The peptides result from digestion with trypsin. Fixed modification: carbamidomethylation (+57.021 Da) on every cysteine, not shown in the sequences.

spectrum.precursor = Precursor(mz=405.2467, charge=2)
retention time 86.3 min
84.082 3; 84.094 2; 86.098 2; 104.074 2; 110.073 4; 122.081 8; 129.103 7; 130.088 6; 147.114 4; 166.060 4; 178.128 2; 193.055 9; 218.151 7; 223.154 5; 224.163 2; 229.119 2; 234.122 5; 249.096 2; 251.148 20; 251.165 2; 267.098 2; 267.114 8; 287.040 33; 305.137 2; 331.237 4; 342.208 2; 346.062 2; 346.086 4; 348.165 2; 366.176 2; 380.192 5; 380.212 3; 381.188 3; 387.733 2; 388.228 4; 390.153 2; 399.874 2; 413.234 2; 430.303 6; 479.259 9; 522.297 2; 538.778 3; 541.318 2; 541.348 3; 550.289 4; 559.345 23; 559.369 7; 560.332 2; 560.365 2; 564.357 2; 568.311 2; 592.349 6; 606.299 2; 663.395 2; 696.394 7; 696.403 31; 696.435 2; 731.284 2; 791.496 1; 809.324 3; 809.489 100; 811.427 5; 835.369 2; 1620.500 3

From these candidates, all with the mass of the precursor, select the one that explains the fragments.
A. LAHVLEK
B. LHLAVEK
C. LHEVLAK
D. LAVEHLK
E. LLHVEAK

Pick C, LHEVLAK.

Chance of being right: 99%
Fragment matches: immonium L/I 86.10 | immonium H 110.07 | y1-H2O 129.10 | y1-NH3 130.09 | y1 147.11 | y2 218.15 | a2 223.15 | b2 251.15 | y3 331.24 | HEV-H2O internal 348.17 | HEV internal 366.18 | b3 380.19 | y4 430.30 | b4 479.26 | y5 559.35 | b5 592.35 | b6 663.40 | y6 696.40 | prec 809.49